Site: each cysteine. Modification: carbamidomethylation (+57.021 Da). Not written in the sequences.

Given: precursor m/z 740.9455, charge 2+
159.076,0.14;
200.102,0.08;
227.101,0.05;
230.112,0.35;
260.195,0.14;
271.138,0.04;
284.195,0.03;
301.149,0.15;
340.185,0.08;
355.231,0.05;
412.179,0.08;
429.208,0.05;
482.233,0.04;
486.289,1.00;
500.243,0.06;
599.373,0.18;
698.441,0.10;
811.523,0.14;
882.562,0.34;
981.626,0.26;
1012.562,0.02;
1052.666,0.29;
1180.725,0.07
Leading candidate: TGAAQAVALVIPELK
ID confidence: low, 45%
Could also be: TGAAQAVALVLPELK (low, 45%)
Leucine and isoleucine cannot be told apart here.
Measured neutral mass: 1479.876 Da
Fragment ions, taking the likeliest candidate: 260.195 y2; 486.289 y4; 599.373 y5; 698.441 y6; 811.523 y7; 882.562 y8; 981.626 y9; 1052.666 y10; 1180.725 y11; 159.076 b2; 230.112 b3; 301.149 b4; 429.208 b5; 500.243 b6; 412.179 b5-NH3; 482.233 b6-H2O; 200.102 AQ internal; 227.101 PE internal; 271.138 AAQ internal; 284.195 VAL internal; 340.185 IPE internal; 355.231 AVAL internal

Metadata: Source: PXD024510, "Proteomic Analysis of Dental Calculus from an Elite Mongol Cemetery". Recorded for this sample: organism: Homo sapiens; material: dental calculus (archaeological); extract: SP3 protein extraction, trypsin digest. Peptides were produced with trypsin as the protease. Note that the instrument was Q Exactive.